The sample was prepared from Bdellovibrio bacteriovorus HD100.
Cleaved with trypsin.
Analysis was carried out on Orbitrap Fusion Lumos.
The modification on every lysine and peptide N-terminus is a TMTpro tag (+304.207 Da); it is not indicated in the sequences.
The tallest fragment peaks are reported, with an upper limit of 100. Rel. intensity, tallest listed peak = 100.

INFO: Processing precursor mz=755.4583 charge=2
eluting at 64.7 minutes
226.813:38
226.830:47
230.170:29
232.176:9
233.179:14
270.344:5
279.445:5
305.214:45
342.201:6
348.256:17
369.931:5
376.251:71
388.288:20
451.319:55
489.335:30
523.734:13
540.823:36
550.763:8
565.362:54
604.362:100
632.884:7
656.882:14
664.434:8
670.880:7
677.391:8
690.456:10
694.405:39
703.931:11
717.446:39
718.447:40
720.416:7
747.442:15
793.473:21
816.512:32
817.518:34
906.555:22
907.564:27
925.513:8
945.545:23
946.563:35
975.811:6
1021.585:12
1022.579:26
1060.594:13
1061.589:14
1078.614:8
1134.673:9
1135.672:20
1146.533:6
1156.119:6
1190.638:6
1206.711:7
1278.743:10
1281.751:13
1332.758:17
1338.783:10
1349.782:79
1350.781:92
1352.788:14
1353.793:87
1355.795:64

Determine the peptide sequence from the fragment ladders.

A precursor at m/z 755.4583 with charge 2+ means a neutral mass of 1508.902 Da.

Reading from the C-terminal end, the y series starts at water plus a proton (19.018):
y1 451.319: +432.301 = K(+304.21)
y2 565.362: +114.043 = N
y3 694.405: +129.043 = E
y4 793.473: +99.068 = V
y5 906.555: +113.082 = L/I
y6 1021.585: +115.030 = D
y7 1134.673: +113.088 = L/I
Subtract the last y ion from the whole peptide (MH+): 375.24 = A with the terminal +304.21

b series, reading in from the N-terminus, initial value a proton (1.007):
b1 376.251: +375.244 = A with the terminal +304.21
b2 489.335: +113.084 = L/I
b3 604.362: +115.027 = D
b4 717.446: +113.084 = L/I
b5 816.512: +99.066 = V
Delta (MH+ - H2O - last b): 675.39 = a gap of unknown composition

The peptide that matches is AIDIVENK, with a calculated mass of 1508.906 Da. The masses do not tell L from I, so that choice is not read from the ladders.

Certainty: firm
Fragment annotation:
305.214	tag ion
342.201	internal IDI
348.256	a1
376.251	b1
451.319	y1
489.335	b2
565.362	y2
604.362	b3
694.405	y3
717.446	b4
793.473	y4
816.512	b5
906.555	y5
1021.585	y6
1134.673	y7